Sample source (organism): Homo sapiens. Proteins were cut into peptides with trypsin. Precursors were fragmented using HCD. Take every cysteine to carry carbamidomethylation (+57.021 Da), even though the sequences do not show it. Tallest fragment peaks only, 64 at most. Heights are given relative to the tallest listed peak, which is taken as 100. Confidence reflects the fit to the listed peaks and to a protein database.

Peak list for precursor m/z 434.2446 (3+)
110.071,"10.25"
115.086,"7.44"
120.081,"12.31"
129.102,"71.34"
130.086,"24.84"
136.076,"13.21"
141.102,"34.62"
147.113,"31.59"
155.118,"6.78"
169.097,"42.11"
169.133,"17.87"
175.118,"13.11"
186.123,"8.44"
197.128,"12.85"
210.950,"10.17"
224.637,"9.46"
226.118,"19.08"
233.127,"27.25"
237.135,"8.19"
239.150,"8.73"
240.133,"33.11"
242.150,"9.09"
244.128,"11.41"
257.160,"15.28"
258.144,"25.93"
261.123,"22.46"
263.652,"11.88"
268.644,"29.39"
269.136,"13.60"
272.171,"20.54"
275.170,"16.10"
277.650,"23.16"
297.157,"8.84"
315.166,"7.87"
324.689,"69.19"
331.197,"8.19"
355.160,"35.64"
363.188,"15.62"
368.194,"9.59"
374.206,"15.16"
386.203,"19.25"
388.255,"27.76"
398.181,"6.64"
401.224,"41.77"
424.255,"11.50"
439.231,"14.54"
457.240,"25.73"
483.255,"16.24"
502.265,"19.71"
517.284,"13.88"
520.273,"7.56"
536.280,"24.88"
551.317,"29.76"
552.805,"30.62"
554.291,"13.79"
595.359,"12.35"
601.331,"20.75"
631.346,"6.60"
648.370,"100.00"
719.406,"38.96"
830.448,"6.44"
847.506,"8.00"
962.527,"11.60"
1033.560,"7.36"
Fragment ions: {"648.370": "y_5", "129.102": "y_1-18", "324.689": "y_5^2+", "169.097": "internal-PA", "401.224": "y_11^3+", "719.406": "y_6", "355.160": "internal-PAAD", "141.102": "internal-PA-28", "240.133": "internal-PAA", "147.113": "y_1", "552.805": "y_10^2+", "551.317": "y_4", "388.255": "y_3", "233.127": "internal-PY-28", "258.144": "y_2-17", "457.240": "b_9^2+", "130.086": "y_1-17", "261.123": "internal-PY", "601.331": "y_11^2+", "502.265": "internal-PYLQ", "386.203": "internal-AADK", "169.133": "a_2", "483.255": "internal-PAADK", "275.170": "y_2", "257.160": "y_2-18", "374.206": "internal-PYL", "517.284": "y_9^2+", "554.291": "internal-PAADKA", "136.076": "imm. Y", "197.128": "b_2", "962.527": "y_8", "424.255": "y_7^2+", "244.128": "internal-DK", "242.150": "internal-LQ", "847.506": "y_7", "315.166": "internal-ADK", "1033.560": "y_9", "631.346": "y_5-17"}
Top hit: VPAADKAPYLQK
Confidence: secure, 99%
Calculated mass: 1299.7187 Da | Precursor mass error: -5.2 ppm | Cleavages seen: 11 of 11 | Protein match: Histone-lysine N-methyltransferase 2D (KMT2D, O14686) | Species: Homo sapiens